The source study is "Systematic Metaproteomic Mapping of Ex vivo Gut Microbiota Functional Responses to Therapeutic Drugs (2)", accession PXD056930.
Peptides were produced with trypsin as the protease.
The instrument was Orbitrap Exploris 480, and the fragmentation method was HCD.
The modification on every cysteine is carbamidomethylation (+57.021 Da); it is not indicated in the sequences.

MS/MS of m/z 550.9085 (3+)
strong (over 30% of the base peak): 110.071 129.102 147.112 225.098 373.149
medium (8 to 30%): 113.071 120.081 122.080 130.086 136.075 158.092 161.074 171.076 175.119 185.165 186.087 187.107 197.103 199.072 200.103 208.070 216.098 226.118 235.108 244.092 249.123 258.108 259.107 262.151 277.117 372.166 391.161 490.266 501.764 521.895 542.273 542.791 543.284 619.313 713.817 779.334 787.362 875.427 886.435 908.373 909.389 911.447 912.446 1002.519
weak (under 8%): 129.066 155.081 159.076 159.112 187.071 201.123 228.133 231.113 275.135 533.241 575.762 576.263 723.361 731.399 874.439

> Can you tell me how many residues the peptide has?
13 amino acid residues.

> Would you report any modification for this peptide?
No, none.

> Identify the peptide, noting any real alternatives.
SHFENKECEVESR (almost certain, 99%)

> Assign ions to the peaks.
Imm-H = 110.071; Imm-F = 120.081; y1-NH3 = 158.092; y1 = 175.119; a2 = 197.103; b2 = 225.098; y2 = 262.151; b3 = 372.166; int(FEN-H2O) = 373.149; int(FEN) = 391.161; y4 = 490.266; y9^2+ = 575.762; y9^2+ M+1 = 576.263; y11^2+ = 713.817; y6 = 779.334; y7 = 908.373

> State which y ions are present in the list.
y1, y2, y4, y6, y7, y9 and y11.

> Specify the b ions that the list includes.
b2 and b3.

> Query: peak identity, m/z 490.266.
What appears at m/z 490.266 is y4, namely the last 4 residues (VESR), charge 1+.